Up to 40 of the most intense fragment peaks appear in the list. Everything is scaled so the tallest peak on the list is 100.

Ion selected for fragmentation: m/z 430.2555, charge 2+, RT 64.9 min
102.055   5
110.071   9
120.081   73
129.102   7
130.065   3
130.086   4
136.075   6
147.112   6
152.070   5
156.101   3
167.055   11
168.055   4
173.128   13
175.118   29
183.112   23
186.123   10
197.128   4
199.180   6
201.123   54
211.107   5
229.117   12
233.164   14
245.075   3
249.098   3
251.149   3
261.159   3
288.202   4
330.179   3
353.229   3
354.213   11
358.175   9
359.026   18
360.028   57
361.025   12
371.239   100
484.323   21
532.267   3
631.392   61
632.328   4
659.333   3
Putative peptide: EVFLPVR (99%)
Modifications: none
Calculated monoisotopic mass: 858.4963 Da
Cleavages seen: 4 of 6
Neutral mass: 858.496 Da
Stretches of unproven order: E1-V2, P5-V6
Identified fragments:
ion	m/z
y1	175.118
y3	371.239
y4	484.323
y5	631.392
b2	229.117
y3-18	353.229
y3-17	354.213
b2-18	211.107
b3-18	358.175
a1	102.055
a2	201.123
int(PV)	197.128
int(FL-28)	233.164
int(FL)	261.159
imm(F)	120.081

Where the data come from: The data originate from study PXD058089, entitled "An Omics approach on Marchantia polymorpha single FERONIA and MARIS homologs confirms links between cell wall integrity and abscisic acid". In terms of species, the sample is from Marchantia polymorpha. Recorded for this sample: run type: fraction series; material: thallus with rhizoids; pooled conditions: Tak-1, Tak-2, Mpfer-1, Mpmri-1; extract: strong cation exchange fractionation; fraction: SCX fraction 8. Digestion enzyme: trypsin. The spectra come from Q Exactive Plus, and fragmentation was by HCD.